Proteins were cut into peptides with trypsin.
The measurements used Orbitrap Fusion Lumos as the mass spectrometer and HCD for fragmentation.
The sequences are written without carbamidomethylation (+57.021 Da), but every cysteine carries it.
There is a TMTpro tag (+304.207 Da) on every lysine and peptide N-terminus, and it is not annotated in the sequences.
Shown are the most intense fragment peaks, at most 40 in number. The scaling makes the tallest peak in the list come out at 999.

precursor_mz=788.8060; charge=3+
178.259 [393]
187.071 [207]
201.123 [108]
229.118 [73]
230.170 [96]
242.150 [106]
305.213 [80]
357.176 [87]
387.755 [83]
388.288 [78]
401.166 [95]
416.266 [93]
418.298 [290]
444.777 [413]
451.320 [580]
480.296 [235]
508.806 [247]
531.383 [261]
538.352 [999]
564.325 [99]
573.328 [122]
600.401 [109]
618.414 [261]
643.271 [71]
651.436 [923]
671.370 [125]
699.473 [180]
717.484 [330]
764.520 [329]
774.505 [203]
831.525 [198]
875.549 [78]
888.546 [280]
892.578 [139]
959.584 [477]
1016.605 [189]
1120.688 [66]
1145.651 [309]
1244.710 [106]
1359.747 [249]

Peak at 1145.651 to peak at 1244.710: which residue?
The spacing of 99.059 matches valine (V), whose residue mass is 99.068.

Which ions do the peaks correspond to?
y(1) = 451.320; y(2) = 538.352; y(3) = 651.436; y(4) = 764.520; y(5) = 892.578; y(7) = 1120.688; b(1) = 418.298; b(2) = 531.383; b(3) = 618.414; b(4) = 717.484; b(5) = 774.505; b(6) = 831.525; b(7) = 888.546; b(8) = 959.584; b(9) = 1016.605; b(10) = 1145.651; b(11) = 1244.710; b(12) = 1359.747; y(5)-NH3 = 875.549; b(3)-H2O = 600.401; b(4)-H2O = 699.473; internal GE = 187.071; internal LS = 201.123; internal EV = 229.118; internal LQ = 242.150; internal DLQ = 357.176; internal GEVD = 401.166; tag ion = 305.213

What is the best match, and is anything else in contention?
ILSVGGGAGEVDLQILSK
Conf.: 99%

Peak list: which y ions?
y1, y2, y3, y4, y5 and y7.

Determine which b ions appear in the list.
b1, b2, b3, b4, b5, b6, b7, b8, b9, b10, b11 and b12.

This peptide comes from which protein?
Histamine N-methyltransferase (Hnmt, Q91VF2), residues 56 to 73.